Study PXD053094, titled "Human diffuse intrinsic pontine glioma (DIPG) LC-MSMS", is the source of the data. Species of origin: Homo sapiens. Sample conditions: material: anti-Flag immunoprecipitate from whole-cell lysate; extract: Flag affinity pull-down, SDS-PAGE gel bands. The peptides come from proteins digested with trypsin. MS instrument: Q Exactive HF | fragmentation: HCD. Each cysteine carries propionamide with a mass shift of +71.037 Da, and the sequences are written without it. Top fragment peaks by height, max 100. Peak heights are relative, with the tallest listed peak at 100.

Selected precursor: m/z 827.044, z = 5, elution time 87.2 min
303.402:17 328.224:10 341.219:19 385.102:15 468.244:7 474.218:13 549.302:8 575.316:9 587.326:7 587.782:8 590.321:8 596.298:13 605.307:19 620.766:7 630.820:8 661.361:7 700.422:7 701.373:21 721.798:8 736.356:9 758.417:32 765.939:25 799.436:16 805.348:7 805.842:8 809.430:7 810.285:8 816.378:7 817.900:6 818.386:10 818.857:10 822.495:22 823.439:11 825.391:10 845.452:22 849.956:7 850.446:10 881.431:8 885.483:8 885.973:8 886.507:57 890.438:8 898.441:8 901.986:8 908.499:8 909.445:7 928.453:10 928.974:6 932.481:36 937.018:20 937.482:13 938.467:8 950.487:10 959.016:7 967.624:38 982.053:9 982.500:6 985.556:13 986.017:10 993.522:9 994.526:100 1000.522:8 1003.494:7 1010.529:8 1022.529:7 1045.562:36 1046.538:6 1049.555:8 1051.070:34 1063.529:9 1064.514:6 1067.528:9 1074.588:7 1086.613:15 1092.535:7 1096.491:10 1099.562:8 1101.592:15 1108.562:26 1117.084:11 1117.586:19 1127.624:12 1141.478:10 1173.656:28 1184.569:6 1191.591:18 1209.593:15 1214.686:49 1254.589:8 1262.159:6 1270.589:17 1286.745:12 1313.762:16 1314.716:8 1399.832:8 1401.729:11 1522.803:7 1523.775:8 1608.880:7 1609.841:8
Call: DGVLTLANNVTPAKDVPPLSETEATPVPIKDMEIAQTQK (highly likely, 90%)
Modifications: none
Elemental formula: C180H300N46O62S
Backbone bonds with an ion: 14 of 38
Measured neutral mass: 4130.184 Da
Residues whose order the peaks leave open: D1-V10, T11-V16, S20-E21, P26-V27, P28-I29, D31-I34, A35-K39
Interpreted peaks: b5-H2O 468.244, y5 575.316, y10-NH3(2+) 587.782, y10(2+) 596.298, y12(2+) 701.373, y14(2+) 799.436, y22(3+) 809.430, prec-H2O(5+) 823.439, y15(2+) 849.956, b9-NH3 881.431, y16(2+) 885.483, b18(2+) 901.986, b20-NH3(2+) 993.522, y18(2+) 1000.522, y29(3+) 1045.562, y9 1063.529, y20-H2O(2+) 1099.562, y20(2+) 1108.562, b22(2+) 1117.084, b22(2+) M+1 1117.586, y10 1191.591, y23(2+) 1262.159, y12 1401.729, b16 1608.880